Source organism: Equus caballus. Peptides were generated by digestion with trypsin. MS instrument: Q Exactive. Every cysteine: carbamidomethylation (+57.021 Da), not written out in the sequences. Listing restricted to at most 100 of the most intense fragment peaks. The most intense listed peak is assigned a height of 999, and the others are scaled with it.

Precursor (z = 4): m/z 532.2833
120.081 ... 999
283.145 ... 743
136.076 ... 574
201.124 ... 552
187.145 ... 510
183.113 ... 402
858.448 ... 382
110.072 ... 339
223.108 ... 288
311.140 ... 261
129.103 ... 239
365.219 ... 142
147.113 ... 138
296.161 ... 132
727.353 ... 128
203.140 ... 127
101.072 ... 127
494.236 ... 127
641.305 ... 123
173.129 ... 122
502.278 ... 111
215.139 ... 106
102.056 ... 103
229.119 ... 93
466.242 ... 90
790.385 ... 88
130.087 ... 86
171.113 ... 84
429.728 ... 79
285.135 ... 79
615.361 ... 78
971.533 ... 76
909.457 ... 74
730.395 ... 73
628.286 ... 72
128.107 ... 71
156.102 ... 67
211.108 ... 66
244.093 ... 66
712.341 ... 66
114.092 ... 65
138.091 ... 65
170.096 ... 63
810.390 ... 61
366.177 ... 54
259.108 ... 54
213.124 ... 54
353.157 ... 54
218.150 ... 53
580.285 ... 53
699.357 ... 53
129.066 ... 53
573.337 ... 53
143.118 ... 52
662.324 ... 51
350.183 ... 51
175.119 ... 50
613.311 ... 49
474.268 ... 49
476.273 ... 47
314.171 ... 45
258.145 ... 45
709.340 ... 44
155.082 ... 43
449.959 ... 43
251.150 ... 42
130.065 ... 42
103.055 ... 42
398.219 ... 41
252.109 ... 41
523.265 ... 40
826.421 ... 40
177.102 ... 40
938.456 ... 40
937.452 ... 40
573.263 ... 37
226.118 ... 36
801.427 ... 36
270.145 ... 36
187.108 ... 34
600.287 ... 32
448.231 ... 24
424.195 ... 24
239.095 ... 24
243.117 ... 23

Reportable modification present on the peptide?
Nope.

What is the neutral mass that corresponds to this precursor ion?
It is 2125.104 Da, since (m/z − 1.00728) × 4 gives that value.

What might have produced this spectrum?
{"EVVTNHAGFVTIGADLHFAK": 0.99}

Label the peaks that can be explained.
[(102.056, "a1"), (110.072, "imm. H"), (120.081, "imm. F"), (129.103, "y1-H2O"), (130.087, "y1-NH3"), (147.113, "y1"), (183.113, "y3++"), (201.124, "a2"), (211.108, "b2-H2O"), (218.150, "y2"), (229.119, "b2"), (244.093, "GAD internal"), (353.157, "TNH internal"), (365.219, "y3"), (366.177, "DLH internal"), (398.219, "LHF internal"), (424.195, "TNHA internal"), (429.728, "y8++"), (502.278, "y4"), (615.361, "y5"), (662.324, "b6-H2O"), (730.395, "y6"), (790.385, "b8-H2O"), (801.427, "y7"), (858.448, "y8"), (937.452, "b9-H2O"), (938.456, "b9-H2O M+1"), (971.533, "y9")]

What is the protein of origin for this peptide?
Phospholipid transfer protein (PLTP, F7CR03), residues 498 to 517.